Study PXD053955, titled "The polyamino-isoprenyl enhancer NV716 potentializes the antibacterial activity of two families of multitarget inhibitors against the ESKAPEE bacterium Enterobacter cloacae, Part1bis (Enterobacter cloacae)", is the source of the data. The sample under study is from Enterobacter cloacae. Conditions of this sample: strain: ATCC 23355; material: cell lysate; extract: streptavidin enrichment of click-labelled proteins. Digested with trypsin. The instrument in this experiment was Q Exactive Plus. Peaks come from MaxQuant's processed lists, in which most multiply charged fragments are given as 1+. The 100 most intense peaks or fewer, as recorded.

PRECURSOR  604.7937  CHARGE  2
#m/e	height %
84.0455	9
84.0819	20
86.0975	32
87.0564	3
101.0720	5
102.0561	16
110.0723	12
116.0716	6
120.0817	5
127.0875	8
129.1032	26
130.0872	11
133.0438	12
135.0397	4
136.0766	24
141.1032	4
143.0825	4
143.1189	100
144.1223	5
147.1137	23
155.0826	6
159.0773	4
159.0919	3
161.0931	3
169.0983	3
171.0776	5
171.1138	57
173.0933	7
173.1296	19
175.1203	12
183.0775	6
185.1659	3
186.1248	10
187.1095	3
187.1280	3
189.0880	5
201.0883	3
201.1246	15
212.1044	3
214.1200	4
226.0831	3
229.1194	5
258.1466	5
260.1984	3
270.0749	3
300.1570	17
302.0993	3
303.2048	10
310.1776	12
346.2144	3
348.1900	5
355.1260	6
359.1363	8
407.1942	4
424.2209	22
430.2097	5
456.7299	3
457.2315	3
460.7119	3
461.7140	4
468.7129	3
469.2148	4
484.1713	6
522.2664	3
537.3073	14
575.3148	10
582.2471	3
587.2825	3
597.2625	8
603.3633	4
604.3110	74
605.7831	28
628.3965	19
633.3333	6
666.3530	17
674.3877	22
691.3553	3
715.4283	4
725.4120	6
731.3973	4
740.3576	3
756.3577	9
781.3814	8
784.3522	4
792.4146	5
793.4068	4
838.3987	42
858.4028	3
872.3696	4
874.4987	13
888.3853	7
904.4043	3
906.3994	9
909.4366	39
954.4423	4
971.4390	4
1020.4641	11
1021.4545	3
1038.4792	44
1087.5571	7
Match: AVEAGDELNYK
Match probability: 0.99
Other possibilities: none
Chemical formula: C52H81N13O20
Error: +0.6 ppm
Share of listed intensity explained: 54%
Cleavages seen: 9 of 10
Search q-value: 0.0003
Source protein: Glucans biosynthesis protein D (mdoD, A0A7H8UH90)
Protein positions: 399-409
Assignments: immonium E-H2O (84.0455), immonium K-NH3 (84.0819), immonium L/I (86.0975), immonium N (87.0564), immonium E (102.0561), y1-H2O (129.1032), y1-NH3 (130.0872), immonium Y (136.0766), a2 (143.1189), a2 isotope (144.1223), y1 (147.1137), b2 (171.1138), EA-CO internal (173.0933), EA-H2O internal (183.0775), EA internal (201.0883), VE-CO internal (201.1246), VE internal (229.1194), b3 (300.1570), GDE internal (302.0993), y2 (310.1776), y3-NH3 (407.1942), y3 (424.2209), y4 (537.3073), y5 (666.3530), y6 (781.3814), y7 (838.3987), y8 (909.4366), y9-H2O (1020.4641), y9-NH3 (1021.4545), y9 (1038.4792)